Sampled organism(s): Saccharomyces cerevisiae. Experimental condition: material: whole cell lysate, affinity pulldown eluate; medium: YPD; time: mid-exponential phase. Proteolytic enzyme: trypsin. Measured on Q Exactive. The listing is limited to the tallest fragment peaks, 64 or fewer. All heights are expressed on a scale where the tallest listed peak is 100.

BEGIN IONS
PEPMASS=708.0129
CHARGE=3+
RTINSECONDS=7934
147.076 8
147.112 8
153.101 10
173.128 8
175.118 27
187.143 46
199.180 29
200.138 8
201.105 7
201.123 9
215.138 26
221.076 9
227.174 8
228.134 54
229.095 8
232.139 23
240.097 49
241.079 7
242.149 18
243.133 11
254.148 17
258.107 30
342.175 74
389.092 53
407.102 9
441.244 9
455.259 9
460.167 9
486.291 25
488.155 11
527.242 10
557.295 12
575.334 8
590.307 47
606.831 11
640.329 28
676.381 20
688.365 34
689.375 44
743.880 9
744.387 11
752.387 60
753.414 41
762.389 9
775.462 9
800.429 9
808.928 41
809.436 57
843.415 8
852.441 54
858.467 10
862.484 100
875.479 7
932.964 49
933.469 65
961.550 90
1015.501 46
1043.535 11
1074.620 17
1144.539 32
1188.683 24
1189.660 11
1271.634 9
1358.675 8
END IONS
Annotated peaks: y15^2 13C = 933.469, y12^2 = 752.387, y13^2 13C = 809.436, b3-H2O = 389.092, b2-H2O = 240.097, y15^2 = 932.964, y13^2 = 808.928, y11^2 = 688.365, b2 = 258.107, y1 = 175.118, y9^2 = 557.295, y10^2 = 606.831, b4-H2O = 488.155, y12-NH3^2 13C = 744.387, y14^2 = 858.467, b3 = 407.102, y13-NH3^2 = 800.429, y12-NH3^2 = 743.880, y11-NH3 = 1358.675, b2-NH3 = 241.079
Interpretation: EQC(+45.99)VLQYVFHSRPNLSR
Assignment confidence: high
Mods: methylthio (MMTS) blocking on C3 | Monoisotopic mass: 2121.0248 Da | Error: -3.7 ppm | Bond coverage: 8 of 16 | From protein: DNA-directed RNA polymerase I subunit RPA190 (RPA190, P10964) | Protein positions: 331-347 | Organism: Saccharomyces cerevisiae | Neutral mass: 2121.017 Da | Residues the ladder does not order: E1-Q2, F9-S16